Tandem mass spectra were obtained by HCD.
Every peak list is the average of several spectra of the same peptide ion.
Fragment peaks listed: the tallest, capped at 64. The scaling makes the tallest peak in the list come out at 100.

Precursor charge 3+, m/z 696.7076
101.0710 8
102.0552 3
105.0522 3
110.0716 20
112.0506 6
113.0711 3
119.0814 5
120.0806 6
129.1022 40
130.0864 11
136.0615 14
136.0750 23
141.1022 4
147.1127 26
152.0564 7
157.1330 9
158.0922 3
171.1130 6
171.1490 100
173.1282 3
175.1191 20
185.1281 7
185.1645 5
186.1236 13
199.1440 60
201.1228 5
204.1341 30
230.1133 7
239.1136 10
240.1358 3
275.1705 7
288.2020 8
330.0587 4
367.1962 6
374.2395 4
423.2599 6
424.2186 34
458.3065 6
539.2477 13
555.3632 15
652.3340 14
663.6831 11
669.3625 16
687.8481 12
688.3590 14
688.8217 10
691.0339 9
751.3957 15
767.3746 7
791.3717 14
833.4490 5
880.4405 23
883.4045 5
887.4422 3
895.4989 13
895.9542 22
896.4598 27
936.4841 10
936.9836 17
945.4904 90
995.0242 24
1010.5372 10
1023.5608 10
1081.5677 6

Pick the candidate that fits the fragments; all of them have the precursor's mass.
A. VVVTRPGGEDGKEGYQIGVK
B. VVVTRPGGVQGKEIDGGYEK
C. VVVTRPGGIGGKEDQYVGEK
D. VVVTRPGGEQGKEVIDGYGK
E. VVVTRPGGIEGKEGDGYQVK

Final answer: D, VVVTRPGGEQGKEVIDGYGK.

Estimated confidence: 0.99
Peak assignments: 101.0710 [immonium Q] | 102.0552 [immonium E] | 129.1022 [y(1)-H2O+] | 130.0864 [y(1)-NH3+] | 136.0750 [immonium Y] | 147.1127 [y(1)+] | 171.1490 [a(2)+] | 173.1282 [int VT-CO] | 186.1236 [y(2)-H2O+] | 199.1440 [b(2)+] | 201.1228 [int VT] | 204.1341 [y(2)+] | 367.1962 [y(3)+] | 424.2186 [y(4)+] | 539.2477 [y(5)+] | 555.3632 [b(5)+] | 652.3340 [y(6)+] | 663.6831 [y(19)+++] | 669.3625 [b(13)++] | 691.0339 [precursor-NH3+++] | 751.3957 [y(7)+] | 767.3746 [y(15)++] | 880.4405 [y(8)+] | 887.4422 [y(17)-NH3++] | 895.4989 [b(9)+] | 895.9542 [y(17)++] | 896.4598 [y(17)++ isotope] | 936.4841 [y(18)-H2O++] | 936.9836 [y(18)-NH3++] | 945.4904 [y(18)++] | 995.0242 [y(19)++] | 1023.5608 [b(10)+]